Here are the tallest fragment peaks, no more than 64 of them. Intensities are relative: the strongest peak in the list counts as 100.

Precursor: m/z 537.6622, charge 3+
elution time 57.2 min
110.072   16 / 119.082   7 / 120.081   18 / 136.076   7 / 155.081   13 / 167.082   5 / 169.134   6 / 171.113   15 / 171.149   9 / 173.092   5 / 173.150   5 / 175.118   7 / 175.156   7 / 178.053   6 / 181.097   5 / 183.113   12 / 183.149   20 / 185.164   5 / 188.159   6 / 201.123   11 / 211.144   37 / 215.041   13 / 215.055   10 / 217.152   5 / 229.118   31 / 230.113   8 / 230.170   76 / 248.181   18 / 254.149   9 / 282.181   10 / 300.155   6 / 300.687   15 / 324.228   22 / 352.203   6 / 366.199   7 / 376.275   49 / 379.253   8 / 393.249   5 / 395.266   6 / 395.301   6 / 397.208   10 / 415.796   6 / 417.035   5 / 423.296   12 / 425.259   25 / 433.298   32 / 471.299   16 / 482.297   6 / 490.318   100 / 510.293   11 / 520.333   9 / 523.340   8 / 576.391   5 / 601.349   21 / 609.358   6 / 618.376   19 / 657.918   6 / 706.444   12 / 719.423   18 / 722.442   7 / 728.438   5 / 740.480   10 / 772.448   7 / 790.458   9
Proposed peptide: LDAPLIVVATQGGK(tmt)
Confidence: firm, 99%
Mass error: +2.6 ppm | Intensity explained: 52% | Bonds covered: 11 of 13 | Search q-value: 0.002
Interpreted peaks: 490.318 = y3; 230.170 = tag ion; 376.275 = y1; 433.298 = y2; 229.118 = b2; 324.228 = int PLI; 601.349 = y4-NH3; 618.376 = y4; 719.423 = y5; 423.296 = int PLIV; 201.123 = a2; 510.293 = b5; 397.208 = b4; 282.181 = int APL; 790.458 = y6; 722.442 = b7; 772.448 = y6-H2O; 300.155 = b3; 482.297 = a5; 395.266 = int APLI; 217.152 = y2^2+

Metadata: The peptides result from digestion with trypsin.